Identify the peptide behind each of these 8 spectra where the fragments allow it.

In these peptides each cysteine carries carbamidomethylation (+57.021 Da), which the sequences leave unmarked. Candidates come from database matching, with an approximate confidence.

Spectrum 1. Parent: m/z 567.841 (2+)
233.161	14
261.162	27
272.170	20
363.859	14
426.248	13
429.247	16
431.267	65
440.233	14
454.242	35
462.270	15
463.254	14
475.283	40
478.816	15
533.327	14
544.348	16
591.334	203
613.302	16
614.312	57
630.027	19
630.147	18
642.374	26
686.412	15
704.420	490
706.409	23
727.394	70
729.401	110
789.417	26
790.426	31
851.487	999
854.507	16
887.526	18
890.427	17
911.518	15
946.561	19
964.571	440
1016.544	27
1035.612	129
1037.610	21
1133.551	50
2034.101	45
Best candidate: VAIFIEK(+86.04)TK (0.85)
Matched intensity: 75%
Protein's organism: Mus musculus
What each peak is: 261.162 = IF internal, 426.248 = y6++, 431.267 = b4+, 544.348 = b5+, 591.334 = y4+, 686.412 = y5-H2O+, 704.420 = y5+, 851.487 = y6+, 887.526 = b7+, 946.561 = y7-H2O+, 964.571 = y7+, 1035.612 = y8+

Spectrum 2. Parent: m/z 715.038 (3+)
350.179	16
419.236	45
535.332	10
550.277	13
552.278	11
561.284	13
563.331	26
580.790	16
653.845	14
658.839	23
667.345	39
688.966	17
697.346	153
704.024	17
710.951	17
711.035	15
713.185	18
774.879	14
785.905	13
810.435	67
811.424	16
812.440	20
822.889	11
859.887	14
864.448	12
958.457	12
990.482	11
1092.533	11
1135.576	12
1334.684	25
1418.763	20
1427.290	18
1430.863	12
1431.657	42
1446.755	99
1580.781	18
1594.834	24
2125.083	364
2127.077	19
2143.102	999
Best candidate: QAILHPDTNEK(+86.04)IFMPFR (0.40)
What each peak is: 419.236 = y3+, 535.332 = a5+, 550.277 = y4+, 563.331 = b5+, 658.839 = b11-NH3++, 667.345 = b11++, 697.346 = y5+, 810.435 = y6+, 990.482 = b9+, 1135.576 = y8-H2O+, 1418.763 = a12+, 1446.755 = b12+, 1580.781 = y12+, 2143.102 = prec+

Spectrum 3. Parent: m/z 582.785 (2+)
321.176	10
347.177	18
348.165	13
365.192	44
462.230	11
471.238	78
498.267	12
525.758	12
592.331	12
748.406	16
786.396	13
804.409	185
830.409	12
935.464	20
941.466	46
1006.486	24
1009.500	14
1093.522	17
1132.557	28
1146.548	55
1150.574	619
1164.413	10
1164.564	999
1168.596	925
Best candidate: ASEEHLK(+86.04)QH (0.40)
What each peak is: 498.267 = y3+, 748.406 = y5+, 1006.486 = y7+, 1009.500 = b8+, 1093.522 = y8+, 1164.564 = prec+

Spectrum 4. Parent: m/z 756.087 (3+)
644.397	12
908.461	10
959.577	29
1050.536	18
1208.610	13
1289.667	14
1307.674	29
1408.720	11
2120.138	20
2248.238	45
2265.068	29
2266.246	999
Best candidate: KPM(+15.99)VLGHEAAGTVTK(+86.04)VGELVK (0.40)
What each peak is: 644.397 = y6+, 908.461 = b8+, 959.577 = y8+, 1050.536 = b10+, 1208.610 = b12+, 1289.667 = b13-H2O+, 1307.674 = b13+, 1408.720 = b14+, 2120.138 = b20+, 2266.246 = prec+

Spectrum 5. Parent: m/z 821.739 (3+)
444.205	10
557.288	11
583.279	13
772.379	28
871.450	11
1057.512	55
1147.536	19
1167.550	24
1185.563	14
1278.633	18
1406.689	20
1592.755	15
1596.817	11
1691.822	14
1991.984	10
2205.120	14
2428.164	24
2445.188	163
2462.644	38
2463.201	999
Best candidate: EEK(+86.04)EQHGLQLQGEVSQLHCK (0.35)
What each peak is: 444.205 = y3+, 557.288 = y4+, 583.279 = b9++, 772.379 = y6+, 871.450 = y7+, 1057.512 = y9+, 1147.536 = b9-H2O+, 1167.550 = y10-H2O+, 1185.563 = y10+, 1278.633 = b10+, 1406.689 = b11+, 1592.755 = b13+, 1596.817 = y14+, 1691.822 = b14+, 2205.120 = y18+, 2463.201 = prec+

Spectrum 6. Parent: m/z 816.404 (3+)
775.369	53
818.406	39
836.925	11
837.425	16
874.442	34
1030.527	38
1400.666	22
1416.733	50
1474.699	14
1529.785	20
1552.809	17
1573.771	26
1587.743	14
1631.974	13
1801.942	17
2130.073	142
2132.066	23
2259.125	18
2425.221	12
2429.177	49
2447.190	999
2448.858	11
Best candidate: not identified

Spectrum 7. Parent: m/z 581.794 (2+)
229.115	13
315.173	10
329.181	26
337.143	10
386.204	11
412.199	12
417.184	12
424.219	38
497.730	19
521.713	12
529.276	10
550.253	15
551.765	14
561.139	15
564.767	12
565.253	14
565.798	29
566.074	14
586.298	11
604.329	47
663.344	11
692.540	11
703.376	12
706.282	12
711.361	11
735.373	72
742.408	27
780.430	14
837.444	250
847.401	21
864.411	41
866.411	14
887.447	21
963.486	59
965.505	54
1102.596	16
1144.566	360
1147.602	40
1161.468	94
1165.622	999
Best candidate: QAVEMK(+86.04)NEK (0.25) / QAVEMKNEK(+86.04) (0.15)
Localization is not certain.
What each peak is, assuming the first: 604.329 = y4+, 735.373 = y5+, 847.401 = y6-NH3+, 864.411 = y6+, 887.447 = b7+, 963.486 = y7+

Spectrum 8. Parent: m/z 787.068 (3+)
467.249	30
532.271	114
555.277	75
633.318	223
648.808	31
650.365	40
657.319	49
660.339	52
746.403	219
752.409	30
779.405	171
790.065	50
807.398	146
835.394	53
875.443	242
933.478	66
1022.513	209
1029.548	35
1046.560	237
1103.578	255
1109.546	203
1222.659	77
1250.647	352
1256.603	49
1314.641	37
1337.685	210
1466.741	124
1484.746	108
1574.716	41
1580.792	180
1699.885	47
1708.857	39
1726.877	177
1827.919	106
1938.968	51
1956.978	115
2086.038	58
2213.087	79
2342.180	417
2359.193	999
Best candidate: AAHK(+114.04)QEPGLGFSFELTEQQK (0.70)
What each peak is: 532.271 = y4+, 555.277 = y9++, 633.318 = y5+, 648.808 = y11-NH3++, 657.319 = y11++, 660.339 = b12-H2O++, 746.403 = y6+, 807.398 = b14++, 875.443 = y7+, 1022.513 = y8+, 1103.578 = b10+, 1109.546 = y9+, 1250.647 = b11+, 1256.603 = y10+, 1337.685 = b12+, 1466.741 = b13-H2O+, 1484.746 = b13+, 1580.792 = y14+, 1708.857 = b15-H2O+, 1726.877 = b15+, 1827.919 = b16+, 1938.968 = b17-H2O+, 1956.978 = b17+, 2213.087 = b19+

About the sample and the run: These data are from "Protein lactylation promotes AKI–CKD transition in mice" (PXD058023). Sample organism: Mus musculus. The study asks whether protein lactylation drives the transition from acute kidney injury to chronic kidney disease in mice. Severe and moderate ischemic AKI models (35 or 25 min bilateral renal ischemia) were compared, and the lactylome of kidney tissue was profiled over time after injury. Protease for the digest: trypsin. Data acquired on timsTOF Pro. These are deconvoluted peaks, so an ion of higher charge, the precursor included, can appear at its 1+ m/z.